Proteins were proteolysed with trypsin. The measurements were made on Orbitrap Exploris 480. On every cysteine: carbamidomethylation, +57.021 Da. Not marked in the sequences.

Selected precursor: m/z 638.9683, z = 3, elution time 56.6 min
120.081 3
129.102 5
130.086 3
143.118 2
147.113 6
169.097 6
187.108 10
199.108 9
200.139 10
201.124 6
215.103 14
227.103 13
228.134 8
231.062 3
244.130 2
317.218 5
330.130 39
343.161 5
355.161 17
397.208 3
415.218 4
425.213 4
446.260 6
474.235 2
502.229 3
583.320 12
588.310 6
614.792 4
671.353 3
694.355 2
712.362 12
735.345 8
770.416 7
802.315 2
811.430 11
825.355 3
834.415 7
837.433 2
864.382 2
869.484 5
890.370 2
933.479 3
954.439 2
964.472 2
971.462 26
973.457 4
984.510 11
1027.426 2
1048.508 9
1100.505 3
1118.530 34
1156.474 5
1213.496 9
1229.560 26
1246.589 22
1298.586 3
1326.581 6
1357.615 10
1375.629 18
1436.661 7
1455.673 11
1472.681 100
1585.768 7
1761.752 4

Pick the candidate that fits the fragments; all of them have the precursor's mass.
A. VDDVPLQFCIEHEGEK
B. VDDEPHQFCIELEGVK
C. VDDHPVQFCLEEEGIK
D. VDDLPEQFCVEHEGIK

The answer is VDDLPEQFCVEHEGIK, option D.

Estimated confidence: almost certain
Annotated peaks:
Imm-F 120.081
y1-H2O 129.102
y1-NH3 130.086
y1 147.113
a2 187.108
internal PE-CO 199.108
b2 215.103
internal PE 227.103
internal DD 231.062
y3 317.218
b3 330.130
internal PEQ 355.161
y4 446.260
internal PEQF 502.229
y5 583.320
y10-H2O++ 614.792
y6-H2O 694.355
y6 712.362
y7 811.430
y8-NH3 954.439
y8 971.462
y9 1118.530
y10-NH3 1229.560
y10 1246.589
y11-H2O 1357.615
y11 1375.629
y12 1472.681
y13 1585.768